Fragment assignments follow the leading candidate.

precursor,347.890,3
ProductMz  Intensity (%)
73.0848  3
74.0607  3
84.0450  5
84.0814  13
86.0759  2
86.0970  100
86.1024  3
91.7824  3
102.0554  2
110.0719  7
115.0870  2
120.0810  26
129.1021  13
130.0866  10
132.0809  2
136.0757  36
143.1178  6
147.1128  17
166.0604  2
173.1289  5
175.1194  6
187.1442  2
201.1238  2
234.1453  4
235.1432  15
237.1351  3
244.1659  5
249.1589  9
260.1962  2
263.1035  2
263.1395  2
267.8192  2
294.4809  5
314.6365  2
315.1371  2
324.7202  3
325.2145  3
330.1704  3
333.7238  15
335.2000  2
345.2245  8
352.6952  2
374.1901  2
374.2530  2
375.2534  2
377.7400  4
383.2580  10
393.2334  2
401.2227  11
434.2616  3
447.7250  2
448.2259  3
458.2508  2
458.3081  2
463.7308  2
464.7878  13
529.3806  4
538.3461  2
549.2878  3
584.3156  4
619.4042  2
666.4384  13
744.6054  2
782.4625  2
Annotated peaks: 147.1128 y1+ +K, 74.0607 y1++, 260.1962 y2+ +I, 187.1442 y3++ +L, 529.3806 y4+ +R, 666.4384 y5+ +H, 333.7238 y5++, 383.2580 y6++ +V, 464.7878 y7++ +Y, 782.4625 b6+, 129.1021 y1-H2O+, 130.0866 y1-NH3+, 325.2145 y5-NH3++, 249.1589 a2+, 235.1432 internal-YV-CO, 237.1351 internal-VH, 263.1395 internal-YV, 393.2334 internal-VHR, 84.0814 K-NH3 immonium, 86.0970 L/I immonium, 110.0719 H immonium, 136.0757 Y immonium
Peptide: IYVHRLIK
Certainty: confident, 99%
Not ruled out: none found
Molecular formula: C50H84N14O10
Share of listed intensity explained: 65%
Backbone bonds with an ion: 7 of 7
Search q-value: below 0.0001
Protein match: Succinyl-CoA:3-ketoacid coenzyme A transferase 1, mitochondrial (Oxct1, Q9D0K2)
Residues: 264-271
Species: Mus musculus
Neutral mass: 1040.648 Da
Order taken from the database: none

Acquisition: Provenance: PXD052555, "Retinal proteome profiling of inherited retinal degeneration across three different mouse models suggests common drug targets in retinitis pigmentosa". The sample under study is from Mus musculus. Sample details: material: retina; genotype: wild type; health: healthy; time: postnatal day 38; setting: dark rearing to postnatal day 28, then cyclic light rearing for 9 days; sex: male. Peptides were produced with trypsin as the protease. Which instrument and fragmentation? Q Exactive and HCD.